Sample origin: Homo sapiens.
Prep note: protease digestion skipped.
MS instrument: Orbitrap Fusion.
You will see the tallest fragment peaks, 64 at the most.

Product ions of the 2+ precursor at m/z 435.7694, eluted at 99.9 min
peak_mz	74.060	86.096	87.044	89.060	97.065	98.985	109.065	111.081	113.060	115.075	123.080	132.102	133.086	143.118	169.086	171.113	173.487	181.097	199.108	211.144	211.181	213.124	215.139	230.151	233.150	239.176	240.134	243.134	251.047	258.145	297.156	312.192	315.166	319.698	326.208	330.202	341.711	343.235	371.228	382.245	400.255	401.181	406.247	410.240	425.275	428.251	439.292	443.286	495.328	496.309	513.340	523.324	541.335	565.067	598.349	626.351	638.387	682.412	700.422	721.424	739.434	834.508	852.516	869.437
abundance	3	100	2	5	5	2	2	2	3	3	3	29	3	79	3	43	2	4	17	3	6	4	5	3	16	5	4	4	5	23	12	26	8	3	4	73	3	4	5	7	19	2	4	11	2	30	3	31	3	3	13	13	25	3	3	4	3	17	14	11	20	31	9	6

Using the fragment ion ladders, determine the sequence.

Precursor record: m/z 435.7694 | charge 2+ | neutral mass 869.524 Da.

Starting from water plus a proton (19.018), the y series reads from the C-terminus:
y1 132.102: +113.084 = L/I
y2 233.150: +101.048 = T
y3 330.202: +97.052 = P
y4 443.286: +113.084 = L/I
y? 700.422: +257.136 = perhaps A + W, or E + K, or R + T (order unknown)
Gap between the last y ion and the whole peptide (MH+): 170.11 = perhaps A + V, or G + L/I (order unknown)

b series (read from the N-terminus; start 1.007, a proton):
b2 171.113: +170.106 = perhaps A + V, or G + L/I (order unknown)
b3 258.145: +87.032 = S
b4 315.166: +57.021 = G
b5 428.251: +113.085 = L/I
b6 541.335: +113.084 = L/I
b7 638.387: +97.052 = P
b8 739.434: +101.047 = T
Delta mass, final b ion to full peptide (MH+ minus water): 113.09 = L/I

From these steps alone: [170.106 Da]SGLLPTL. Read L as L or I.

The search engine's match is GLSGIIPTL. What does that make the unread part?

170.106 Da is GL, whose residues add up to 170.106.
Its calculated mass is 869.522 Da, and the precursor gives 869.524.

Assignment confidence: almost certain
Identified fragments:
* 74.060 = immonium T
* 86.096 = immonium L/I
* 132.102 = y1
* 143.118 = a2
* 171.113 = b2
* 181.097 = PT-H2O internal
* 199.108 = PT internal
* 211.144 = IP internal
* 215.139 = y2-H2O
* 230.151 = a3
* 233.150 = y2
* 240.134 = b3-H2O
* 258.145 = b3
* 297.156 = b4-H2O
* 312.192 = y3-H2O
* 315.166 = b4
* 330.202 = y3
* 371.228 = LSGI internal
* 400.255 = a5
* 410.240 = b5-H2O
* 425.275 = y4-H2O
* 428.251 = b5
* 443.286 = y4
* 513.340 = a6
* 523.324 = b6-H2O
* 541.335 = b6
* 638.387 = b7
* 682.412 = y7-H2O
* 700.422 = y7
* 721.424 = b8-H2O
* 739.434 = b8